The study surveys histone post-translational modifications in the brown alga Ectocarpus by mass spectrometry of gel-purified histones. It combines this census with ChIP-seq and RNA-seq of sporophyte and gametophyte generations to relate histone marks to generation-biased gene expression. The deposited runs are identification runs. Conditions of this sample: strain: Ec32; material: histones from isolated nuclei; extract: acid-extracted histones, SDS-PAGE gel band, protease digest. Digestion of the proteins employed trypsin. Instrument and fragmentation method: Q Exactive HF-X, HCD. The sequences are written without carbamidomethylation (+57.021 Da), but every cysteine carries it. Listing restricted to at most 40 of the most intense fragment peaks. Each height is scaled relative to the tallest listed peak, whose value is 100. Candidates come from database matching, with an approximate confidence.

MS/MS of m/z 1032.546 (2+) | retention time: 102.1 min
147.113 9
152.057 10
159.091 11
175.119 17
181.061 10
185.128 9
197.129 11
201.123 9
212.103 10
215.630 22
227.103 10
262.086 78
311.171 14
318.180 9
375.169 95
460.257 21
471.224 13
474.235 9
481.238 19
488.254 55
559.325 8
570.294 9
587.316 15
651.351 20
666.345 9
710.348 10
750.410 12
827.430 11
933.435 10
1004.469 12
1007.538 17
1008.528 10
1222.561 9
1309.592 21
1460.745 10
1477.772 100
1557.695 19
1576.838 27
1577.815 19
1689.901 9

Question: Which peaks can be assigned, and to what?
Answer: 147.113 (y1), 197.129 (int(VP)), 201.123 (int(SI)), 227.103 (int(PE)), 262.086 (b2), 311.171 (b3-CH4SO), 318.180 (y3), 375.169 (b3), 460.257 (a4), 471.224 (b4-NH3), 481.238 (y4), 488.254 (b4), 559.325 (a5), 570.294 (b5-NH3), 587.316 (b5), 651.351 (y6), 750.410 (y7), 1007.538 (y10), 1460.745 (y14-NH3), 1477.772 (y14), 1576.838 (y15), 1689.901 (y16)

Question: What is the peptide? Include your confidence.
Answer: NM(ox)LIVPEMIGSIVGIYNGK
Confidence: 99%

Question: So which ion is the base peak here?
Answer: The peak at m/z 1477.772 belongs to y14, i.e. the last 14 residues (PEMIGSIVGIYNGK), charge 1+.